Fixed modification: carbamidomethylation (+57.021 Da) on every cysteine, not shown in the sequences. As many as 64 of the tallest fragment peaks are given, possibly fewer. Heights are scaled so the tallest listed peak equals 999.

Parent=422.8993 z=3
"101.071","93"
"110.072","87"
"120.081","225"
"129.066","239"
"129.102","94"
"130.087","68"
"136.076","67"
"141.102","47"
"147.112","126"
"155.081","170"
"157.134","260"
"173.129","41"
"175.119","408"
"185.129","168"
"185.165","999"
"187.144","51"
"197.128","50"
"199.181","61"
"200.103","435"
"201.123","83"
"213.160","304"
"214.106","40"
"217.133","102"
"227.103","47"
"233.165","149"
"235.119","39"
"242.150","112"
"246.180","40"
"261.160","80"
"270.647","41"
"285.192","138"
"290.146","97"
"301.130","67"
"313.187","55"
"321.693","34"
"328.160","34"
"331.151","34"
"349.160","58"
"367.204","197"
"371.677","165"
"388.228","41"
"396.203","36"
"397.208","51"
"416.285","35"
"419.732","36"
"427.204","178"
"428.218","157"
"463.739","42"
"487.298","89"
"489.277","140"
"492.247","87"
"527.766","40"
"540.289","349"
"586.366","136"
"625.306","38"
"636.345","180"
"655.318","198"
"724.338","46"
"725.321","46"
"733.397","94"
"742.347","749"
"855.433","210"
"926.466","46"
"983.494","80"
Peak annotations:
175.119 → y1
290.146 → y2
427.204 → y3
214.106 → y3++
540.289 → y4
270.647 → y4++
655.318 → y5
328.160 → y5++
742.347 → y6
371.677 → y6++
855.433 → y7
428.218 → y7++
926.466 → y8
463.739 → y8++
983.494 → y9
492.247 → y9++
527.766 → y10++
213.160 → b2
489.277 → b10++
724.338 → y6-H2O
725.321 → y6-NH3
185.165 → a2
101.071 → internal AG-CO
129.066 → internal AG
157.134 → internal LA-CO
173.129 → internal LS-CO
185.129 → internal LA
200.103 → internal AGA
201.123 → internal LS
242.150 → internal LAG
313.187 → internal LAGA
110.072 → imm(H)
Top candidate: VLAGALSDLHDR
Confidence: 0.99
PTMs: none | Bond coverage: 10 of 11 | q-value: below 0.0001 | Precursor neutral mass: 1265.676 Da | Residues whose order the peaks leave open: V1-L2

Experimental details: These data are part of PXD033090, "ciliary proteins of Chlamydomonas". Taxonomy: Chlamydomonas reinhardtii. Sample details: strain: 21gr (CC-1690, mt+); genotype: wild type; material: cilia. The sample was digested using trypsin. Instrument: Q Exactive HF, HCD.